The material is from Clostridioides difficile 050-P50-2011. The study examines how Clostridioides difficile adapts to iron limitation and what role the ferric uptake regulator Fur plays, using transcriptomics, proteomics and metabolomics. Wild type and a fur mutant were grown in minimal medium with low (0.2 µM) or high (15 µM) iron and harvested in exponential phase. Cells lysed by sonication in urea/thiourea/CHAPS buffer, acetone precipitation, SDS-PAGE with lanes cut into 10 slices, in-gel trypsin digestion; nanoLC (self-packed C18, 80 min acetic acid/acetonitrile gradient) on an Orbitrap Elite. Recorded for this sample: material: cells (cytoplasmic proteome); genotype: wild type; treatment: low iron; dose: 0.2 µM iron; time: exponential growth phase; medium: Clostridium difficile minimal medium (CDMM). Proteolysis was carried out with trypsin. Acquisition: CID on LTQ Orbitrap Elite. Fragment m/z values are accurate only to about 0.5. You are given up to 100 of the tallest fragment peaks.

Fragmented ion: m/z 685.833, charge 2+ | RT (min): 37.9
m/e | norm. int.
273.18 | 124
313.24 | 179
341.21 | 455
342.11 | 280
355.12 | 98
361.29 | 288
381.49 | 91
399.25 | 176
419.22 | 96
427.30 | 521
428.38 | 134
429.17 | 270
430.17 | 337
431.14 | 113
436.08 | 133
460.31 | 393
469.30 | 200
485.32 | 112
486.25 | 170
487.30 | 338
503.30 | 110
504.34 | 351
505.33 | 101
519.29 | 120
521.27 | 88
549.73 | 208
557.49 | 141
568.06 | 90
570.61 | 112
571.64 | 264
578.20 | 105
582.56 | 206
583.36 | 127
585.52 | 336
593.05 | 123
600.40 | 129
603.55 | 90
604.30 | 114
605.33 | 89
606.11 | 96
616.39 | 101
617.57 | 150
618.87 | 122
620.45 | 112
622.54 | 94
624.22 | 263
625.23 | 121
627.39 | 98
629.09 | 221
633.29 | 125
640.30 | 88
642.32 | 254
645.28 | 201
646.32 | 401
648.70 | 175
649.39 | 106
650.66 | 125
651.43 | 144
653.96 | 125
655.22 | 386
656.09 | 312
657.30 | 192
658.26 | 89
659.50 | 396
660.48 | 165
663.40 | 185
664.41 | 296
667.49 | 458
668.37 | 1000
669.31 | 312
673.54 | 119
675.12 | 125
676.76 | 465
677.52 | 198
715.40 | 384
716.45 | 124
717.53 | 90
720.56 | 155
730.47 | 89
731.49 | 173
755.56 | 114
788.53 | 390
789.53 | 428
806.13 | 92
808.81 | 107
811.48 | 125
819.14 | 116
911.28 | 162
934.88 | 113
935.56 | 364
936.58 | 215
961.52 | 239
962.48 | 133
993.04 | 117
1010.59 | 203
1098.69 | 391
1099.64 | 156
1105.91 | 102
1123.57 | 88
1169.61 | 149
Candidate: NSAYM[Oxidation]GN[Deamidated]GVVLTK
ID confidence: 85%
Close rivals: none
Modifications: oxidation on M5 and deamidation on N7; Chemical formula: C58H95N15O21S; Matched intensity: 19%; Cleavages seen: 9 of 12; Residues the ladder does not order: N1-S2, G8-V9, T12-K13
Identified fragments:
273.18  b3
361.29  y3
419.22  b4-NH3
460.31  y4
585.52  y11++
616.39  y6
640.30  b6
676.76  precursor-H2O++
731.49  y7
788.53  y8
935.56  y9
936.58  y9 isotope
1098.69  y10
1099.64  y10 isotope
1123.57  b11
1169.61  y11